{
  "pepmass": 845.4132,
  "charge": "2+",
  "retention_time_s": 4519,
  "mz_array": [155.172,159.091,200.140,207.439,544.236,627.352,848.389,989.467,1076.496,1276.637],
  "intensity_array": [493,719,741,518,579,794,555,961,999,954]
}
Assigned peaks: 989.467 -> y9, 1076.496 -> y10 +S, 1276.637 -> y12 +SL, 200.140 -> a2, 159.091 -> W immonium
Match: NLWSLSGQGTNQQEK - 0.60; else another sequence or form - 0.40
Neutral mass: 1688.812 Da

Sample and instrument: Taxonomy: Mus musculus. Digest: trypsin. Fragmentation by HCD; spectra measured on Orbitrap Exploris 480.